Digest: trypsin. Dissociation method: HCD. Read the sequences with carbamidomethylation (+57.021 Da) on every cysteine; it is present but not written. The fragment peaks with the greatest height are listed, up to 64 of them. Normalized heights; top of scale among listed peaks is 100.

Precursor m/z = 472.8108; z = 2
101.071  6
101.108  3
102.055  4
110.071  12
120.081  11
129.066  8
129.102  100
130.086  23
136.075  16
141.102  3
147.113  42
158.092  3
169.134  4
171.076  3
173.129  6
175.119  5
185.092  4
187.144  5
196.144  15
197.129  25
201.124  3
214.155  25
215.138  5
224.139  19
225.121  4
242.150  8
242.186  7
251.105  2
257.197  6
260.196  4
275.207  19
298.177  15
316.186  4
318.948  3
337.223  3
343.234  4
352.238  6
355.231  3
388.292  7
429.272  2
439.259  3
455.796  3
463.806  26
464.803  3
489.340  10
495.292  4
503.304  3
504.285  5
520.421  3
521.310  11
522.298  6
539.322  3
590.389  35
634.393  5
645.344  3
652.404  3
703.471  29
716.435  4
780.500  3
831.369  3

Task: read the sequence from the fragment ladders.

The neutral mass calculated from the precursor m/z 472.8108 and charge 2+ is 943.607 Da.

The y series goes from the C-terminus, and its starting value is water plus a proton (19.018):
y1 147.113: +128.095 = K
y2 275.207: +128.094 = K
y3 388.292: +113.085 = L/I
y4 489.340: +101.048 = T
y5 590.389: +101.049 = T
y6 703.471: +113.082 = L/I
Delta mass, final y ion to intact peptide (MH+): 241.14 = tentatively L/I + Q, order unknown

b ladder from the N-terminus, baseline proton = 1.007:
b2 242.150: +241.143 = tentatively L/I + Q, order unknown
b3 355.231: +113.081 = L/I

Combined: [gap 241.143]LTTLKK. These steps give only the mass of each gap. Any L could be I.

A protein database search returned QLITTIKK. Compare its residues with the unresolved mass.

QL weighs 241.143, for the gap of 241.143.
Peptide mass: 943.607 Da (calculated).

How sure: confident, 99%
What each peak is:
| m/z | ion |
|---|---|
| 129.102 | y1-18 |
| 147.113 | y1 |
| 590.389 | y5 |
| 703.471 | y6 |
| 463.806 | precursor-18(2+) |
| 214.155 | a2 |
| 197.129 | internal-IT-18 |
| 130.086 | y1-17 |
| 224.139 | b2-18 |
| 275.207 | y2 |
| 298.177 | internal-ITT-18 |
| 489.340 | y4 |
| 242.150 | b2 |
| 242.186 | internal-IK |
| 388.292 | y3 |
| 101.071 | a1 |
| 352.238 | y6(2+) |
| 257.197 | y2-18 |
| 187.144 | internal-IT-28 |
| 215.138 | internal-IT |
| 343.234 | y6-18(2+) |
| 316.186 | internal-ITT |
| 225.121 | b2-17 |
| 439.259 | b4-17 |
| 652.404 | b6-18 |
| 337.223 | b3-18 |
| 355.231 | b3 |
| 780.500 | b7-18 |
| 539.322 | b5-18 |
| 101.108 | immonium K |
| 429.272 | internal-LITT |